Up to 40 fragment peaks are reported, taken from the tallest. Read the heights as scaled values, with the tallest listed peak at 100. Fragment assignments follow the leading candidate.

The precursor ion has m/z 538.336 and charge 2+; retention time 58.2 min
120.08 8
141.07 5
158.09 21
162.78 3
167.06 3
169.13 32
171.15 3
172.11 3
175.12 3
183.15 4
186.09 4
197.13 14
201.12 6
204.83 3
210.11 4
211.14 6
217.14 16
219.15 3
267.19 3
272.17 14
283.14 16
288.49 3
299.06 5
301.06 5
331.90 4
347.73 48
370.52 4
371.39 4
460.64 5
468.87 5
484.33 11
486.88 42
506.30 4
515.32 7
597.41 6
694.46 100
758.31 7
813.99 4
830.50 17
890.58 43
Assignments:
mz,ion
175.12,y1
272.17,y2
484.33,y4
597.41,y5
694.46,y6
347.73,y6(2+)
890.58,y8
186.09,b2
283.14,b3
158.09,a2
169.13,int(PV-CO)
183.15,int(PL-CO)
197.13,int(PV)
211.14,int(PL)
Top hit: NAPVPLIVPR
How sure: 99%
Chemical formula: C50H86N14O12
Theoretical neutral mass: 1074.6550 Da
Matched intensity: 65%
Cleavages seen: 7 of 9
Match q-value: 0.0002
Precursor neutral mass: 1074.657 Da
Order not shown by the fragments: N1-A2, I7-V8

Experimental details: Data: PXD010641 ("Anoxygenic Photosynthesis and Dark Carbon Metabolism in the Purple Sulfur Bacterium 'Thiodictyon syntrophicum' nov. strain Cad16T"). In terms of species, the sample is from Candidatus Thiodictyon syntrophicum str. Cad16. Sample conditions: strain: Cad16T; genome: GCA_002813775.1; material: cells from in situ dialysis bag culture; medium: autotrophic Pfennig's medium II; setting: Lake Cadagno chemocline, in situ. Protease for the digest: trypsin. The peptide ions were fragmented by HCD; the mass spectrometer was Q Exactive.